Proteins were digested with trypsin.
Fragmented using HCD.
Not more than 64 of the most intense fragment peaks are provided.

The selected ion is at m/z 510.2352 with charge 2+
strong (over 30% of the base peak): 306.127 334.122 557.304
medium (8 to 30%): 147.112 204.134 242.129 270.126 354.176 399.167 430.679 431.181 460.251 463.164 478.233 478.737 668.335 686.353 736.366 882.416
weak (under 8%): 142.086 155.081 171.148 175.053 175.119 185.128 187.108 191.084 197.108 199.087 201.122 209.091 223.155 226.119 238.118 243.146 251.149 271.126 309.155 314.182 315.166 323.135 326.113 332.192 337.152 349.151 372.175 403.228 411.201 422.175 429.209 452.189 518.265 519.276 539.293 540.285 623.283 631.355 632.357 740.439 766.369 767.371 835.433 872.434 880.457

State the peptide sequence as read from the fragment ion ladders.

The precursor at m/z 510.2352 with charge 2+ has a neutral mass of 1018.456 Da.

y series, reading in from the C-terminus, initial value water plus a proton (19.018):
y1 147.112: +128.094 = K
y2 204.134: +57.022 = G
y3 332.192: +128.058 = Q
y4 403.228: +71.036 = A
y5 460.251: +57.023 = G
y6 557.304: +97.053 = P
y7 686.353: +129.049 = E
MH+ - last y ion: 333.11 = possibly M(+15.99) + W

b-ion series, N-terminus onward, starting at 1.007 (a proton):
b2 334.122: +333.115 = possibly M(+15.99) + W
b3 463.164: +129.042 = E

So far the sequence reads <gap 333.115>EPGAQGK, with masses in place of the unread parts.

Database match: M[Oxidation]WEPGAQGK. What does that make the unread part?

333.115 = M[Oxidation]W (calculated 333.115)
Total: 1018.454 Da calculated, 1018.456 Da from the precursor.

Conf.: 99%
Identified fragments:
147.112	y(1)
155.081	internal PG
187.108	y(2)-NH3
204.134	y(2)
226.119	internal PGA
270.126	b(2)-CH4SO
306.127	a(2)
314.182	y(3)-H2O
315.166	y(3)-NH3
332.192	y(3)
334.122	b(2)
354.176	internal PGAQ
399.167	b(3)-CH4SO
403.228	y(4)
411.201	internal PGAQG
460.251	y(5)
463.164	b(3)
478.233	precursor-CH4SO(2+)
478.737	precursor-CH4SO(2+) iso1
557.304	y(6)
668.335	y(7)-H2O
686.353	y(7)